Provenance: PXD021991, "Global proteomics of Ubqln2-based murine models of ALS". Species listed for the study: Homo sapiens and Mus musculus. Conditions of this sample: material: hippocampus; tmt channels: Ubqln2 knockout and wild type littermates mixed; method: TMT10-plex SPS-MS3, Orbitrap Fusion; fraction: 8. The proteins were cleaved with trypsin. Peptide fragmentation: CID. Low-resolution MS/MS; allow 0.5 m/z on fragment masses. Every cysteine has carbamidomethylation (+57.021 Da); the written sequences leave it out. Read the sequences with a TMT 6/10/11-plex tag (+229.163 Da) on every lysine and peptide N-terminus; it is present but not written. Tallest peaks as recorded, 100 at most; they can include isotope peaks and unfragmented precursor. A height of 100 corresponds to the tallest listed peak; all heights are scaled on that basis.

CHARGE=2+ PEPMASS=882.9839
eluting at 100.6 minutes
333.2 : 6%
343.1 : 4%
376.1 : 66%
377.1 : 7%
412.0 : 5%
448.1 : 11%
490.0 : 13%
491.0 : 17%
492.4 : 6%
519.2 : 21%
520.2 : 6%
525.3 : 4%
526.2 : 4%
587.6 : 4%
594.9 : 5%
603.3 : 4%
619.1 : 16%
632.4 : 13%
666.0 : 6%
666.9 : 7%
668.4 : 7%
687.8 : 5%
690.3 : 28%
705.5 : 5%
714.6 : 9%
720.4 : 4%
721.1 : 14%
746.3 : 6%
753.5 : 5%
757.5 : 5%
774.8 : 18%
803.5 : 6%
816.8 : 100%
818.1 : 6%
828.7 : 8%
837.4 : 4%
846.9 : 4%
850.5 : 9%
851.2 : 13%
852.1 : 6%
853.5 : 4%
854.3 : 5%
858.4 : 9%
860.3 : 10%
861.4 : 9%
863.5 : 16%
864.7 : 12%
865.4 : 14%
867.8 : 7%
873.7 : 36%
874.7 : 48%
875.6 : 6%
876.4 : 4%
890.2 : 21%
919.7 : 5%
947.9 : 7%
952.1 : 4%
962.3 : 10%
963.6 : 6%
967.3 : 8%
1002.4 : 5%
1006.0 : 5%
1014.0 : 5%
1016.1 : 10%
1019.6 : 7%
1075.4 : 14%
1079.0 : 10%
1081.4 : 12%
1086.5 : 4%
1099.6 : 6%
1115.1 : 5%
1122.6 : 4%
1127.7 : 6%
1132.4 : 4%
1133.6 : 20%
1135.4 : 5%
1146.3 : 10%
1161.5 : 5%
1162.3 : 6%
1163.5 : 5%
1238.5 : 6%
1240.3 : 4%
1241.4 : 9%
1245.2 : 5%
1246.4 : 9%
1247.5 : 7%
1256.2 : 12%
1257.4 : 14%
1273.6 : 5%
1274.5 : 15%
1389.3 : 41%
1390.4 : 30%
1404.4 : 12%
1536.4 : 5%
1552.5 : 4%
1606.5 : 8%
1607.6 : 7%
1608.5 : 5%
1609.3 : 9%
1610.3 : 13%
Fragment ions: 333.2 a1, 376.1 y1, 377.1 y1 isotope, 448.1 b2, 491.0 y2 or a3, 519.2 b3, 520.2 b3 isotope, 619.1 y3, 632.4 b4, 690.3 y4, 746.3 b5, 803.5 y5, 858.4 b6-NH3, 873.7 precursor-H2O++, 874.7 precursor-NH3++, 890.2 y6, 962.3 b7, 1002.4 y7-NH3, 1075.4 b8, 1133.6 y8, 1146.3 b9, 1246.4 y9, 1247.5 y9 isotope, 1257.4 b10-NH3, 1274.5 b10, 1389.3 b11, 1390.4 b11 isotope, 1404.4 y11
Candidates, best first: {"MSALNESLAQDK": "almost certain"}
Calculated mass: 1763.9493 Da
Explained intensity: 46%
Bond coverage: 11 of 11
Source protein: Rootletin (Crocc, Q8CJ40)
Residues: 742-753